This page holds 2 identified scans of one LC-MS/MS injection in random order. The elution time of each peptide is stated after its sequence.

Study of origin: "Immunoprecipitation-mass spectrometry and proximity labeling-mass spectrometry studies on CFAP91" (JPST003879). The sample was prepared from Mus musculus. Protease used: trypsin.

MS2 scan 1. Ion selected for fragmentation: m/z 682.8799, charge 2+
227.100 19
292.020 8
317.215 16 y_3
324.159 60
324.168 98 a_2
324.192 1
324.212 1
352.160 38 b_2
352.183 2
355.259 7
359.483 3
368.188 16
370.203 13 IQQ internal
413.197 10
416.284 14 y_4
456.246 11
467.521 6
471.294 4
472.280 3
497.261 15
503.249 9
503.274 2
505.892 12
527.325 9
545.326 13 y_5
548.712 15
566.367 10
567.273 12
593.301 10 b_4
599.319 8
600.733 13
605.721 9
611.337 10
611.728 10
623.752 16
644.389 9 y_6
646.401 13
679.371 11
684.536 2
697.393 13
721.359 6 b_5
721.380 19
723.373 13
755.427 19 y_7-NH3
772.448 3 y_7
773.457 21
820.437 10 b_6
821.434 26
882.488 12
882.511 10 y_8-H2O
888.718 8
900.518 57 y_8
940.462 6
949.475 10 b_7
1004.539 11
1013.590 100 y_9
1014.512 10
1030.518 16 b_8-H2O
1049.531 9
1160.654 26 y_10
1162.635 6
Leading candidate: (cam)-FFIQQVEVLGK
ID confidence: good, 85%
Not ruled out: anything else (speculative, 15%)
Eluted at 15.6 min

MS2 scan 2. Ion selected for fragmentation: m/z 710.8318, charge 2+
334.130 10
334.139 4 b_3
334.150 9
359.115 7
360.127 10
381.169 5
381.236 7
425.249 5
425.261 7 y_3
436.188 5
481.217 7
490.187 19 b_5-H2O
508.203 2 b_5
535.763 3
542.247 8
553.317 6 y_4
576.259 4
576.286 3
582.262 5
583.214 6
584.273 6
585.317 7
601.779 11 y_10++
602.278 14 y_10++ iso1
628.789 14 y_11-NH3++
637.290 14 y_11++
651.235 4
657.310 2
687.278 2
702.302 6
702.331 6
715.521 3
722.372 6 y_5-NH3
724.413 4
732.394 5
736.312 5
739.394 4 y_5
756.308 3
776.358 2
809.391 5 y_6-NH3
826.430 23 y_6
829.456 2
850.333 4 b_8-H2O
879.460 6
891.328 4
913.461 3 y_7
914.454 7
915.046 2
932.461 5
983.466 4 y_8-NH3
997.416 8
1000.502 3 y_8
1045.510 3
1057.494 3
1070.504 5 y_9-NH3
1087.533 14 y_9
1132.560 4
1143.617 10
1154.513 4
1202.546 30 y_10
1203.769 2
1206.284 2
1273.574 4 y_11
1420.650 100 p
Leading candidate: FADSSSSWQLHR
ID confidence: firm, 99%
Eluted at 10.0 min